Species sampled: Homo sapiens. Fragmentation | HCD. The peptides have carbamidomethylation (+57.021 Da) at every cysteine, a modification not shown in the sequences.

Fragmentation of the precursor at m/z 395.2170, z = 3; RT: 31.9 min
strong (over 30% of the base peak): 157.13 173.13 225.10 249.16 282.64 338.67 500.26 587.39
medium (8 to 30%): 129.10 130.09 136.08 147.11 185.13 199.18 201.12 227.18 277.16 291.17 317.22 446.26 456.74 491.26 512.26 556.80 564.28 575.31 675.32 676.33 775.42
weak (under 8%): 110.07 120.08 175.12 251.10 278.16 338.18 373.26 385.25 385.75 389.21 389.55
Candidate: ALSHSIEEGLK - 99%
Modifications: none; Intensity explained: 60%; Bond coverage: 8 of 10; Taxon: Homo sapiens; Observed mass: 1182.629 Da; Order not fixed by the main ion series: S5-I6, G9-L10
Fragment ions:
500.26	y9^2
157.13	a2
173.13	internal LS-28
225.10	internal SH
201.12	internal LS
556.80	y10^2
147.11	y1
185.13	b2
775.42	y7
491.26	y9-18^2
129.10	y1-18
456.74	y8^2
317.22	y3
446.26	y4
575.31	y5
130.09	y1-17
338.18	internal LSH
110.07	Imm-H
389.55	p-18^3 13C
389.21	p-18^3